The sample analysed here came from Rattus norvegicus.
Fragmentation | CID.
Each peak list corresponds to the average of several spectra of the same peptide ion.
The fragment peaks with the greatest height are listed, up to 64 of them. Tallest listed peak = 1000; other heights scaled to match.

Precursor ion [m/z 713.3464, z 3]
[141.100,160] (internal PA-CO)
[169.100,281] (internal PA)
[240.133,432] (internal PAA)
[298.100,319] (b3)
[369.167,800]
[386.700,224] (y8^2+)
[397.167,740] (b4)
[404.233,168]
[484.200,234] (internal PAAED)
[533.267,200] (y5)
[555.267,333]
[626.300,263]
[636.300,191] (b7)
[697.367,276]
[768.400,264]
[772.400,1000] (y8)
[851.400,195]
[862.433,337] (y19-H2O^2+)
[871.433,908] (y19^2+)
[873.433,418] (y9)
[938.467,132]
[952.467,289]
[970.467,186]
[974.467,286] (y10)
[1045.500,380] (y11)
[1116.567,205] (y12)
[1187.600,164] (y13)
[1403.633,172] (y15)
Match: Q(pyro)ADVPAAVTDAAATTPAAEDAAK
Estimated probability: 99%
Modified residues: cyclisation to pyroglutamate on Q1
Elemental formula: C90H144N24O36
From protein: Neuromodulin (Gap43, P07936)
Protein positions: 158-180
Protein's organism: Rattus norvegicus
Order taken from the database: Q1-D3, P5-A7, T9-D10, P16-A18, E19-K23